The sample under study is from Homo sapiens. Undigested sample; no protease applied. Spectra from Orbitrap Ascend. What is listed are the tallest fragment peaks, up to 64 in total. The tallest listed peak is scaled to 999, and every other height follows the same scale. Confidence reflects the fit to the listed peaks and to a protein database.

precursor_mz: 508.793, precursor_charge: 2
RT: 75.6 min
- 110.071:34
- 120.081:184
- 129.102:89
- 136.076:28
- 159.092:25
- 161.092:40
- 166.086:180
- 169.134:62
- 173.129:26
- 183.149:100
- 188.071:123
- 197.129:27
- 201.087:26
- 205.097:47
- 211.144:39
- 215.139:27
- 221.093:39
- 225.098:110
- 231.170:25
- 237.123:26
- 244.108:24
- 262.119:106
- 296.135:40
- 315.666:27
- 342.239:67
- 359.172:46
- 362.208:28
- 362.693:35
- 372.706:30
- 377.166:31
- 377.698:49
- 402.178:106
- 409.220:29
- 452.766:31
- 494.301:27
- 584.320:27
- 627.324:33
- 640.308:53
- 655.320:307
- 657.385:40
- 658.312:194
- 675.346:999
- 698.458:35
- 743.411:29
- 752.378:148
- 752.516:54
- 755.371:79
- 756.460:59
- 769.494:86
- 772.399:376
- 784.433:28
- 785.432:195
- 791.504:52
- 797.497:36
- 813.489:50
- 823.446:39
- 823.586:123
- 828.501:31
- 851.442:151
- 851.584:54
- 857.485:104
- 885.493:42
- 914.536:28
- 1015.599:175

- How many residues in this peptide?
  Length: 9 residues.

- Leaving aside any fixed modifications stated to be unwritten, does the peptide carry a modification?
  No.

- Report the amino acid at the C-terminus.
  Leucine or isoleucine, L/I.

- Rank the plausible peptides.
  - TSKPFNPLL (prob. 0.95)

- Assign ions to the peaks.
  675.346 (b6+), 772.399 (b7+), 120.081 (Imm-F), 755.371 (b7-NH3+), 342.239 (y3+), 377.698 (b7-H2O++), 359.172 (int. PFN), 161.092 (a2+), 828.501 (y7+)

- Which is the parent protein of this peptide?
  Oxysterol-binding protein 1 (OSBP, P22059), residues 491 to 499.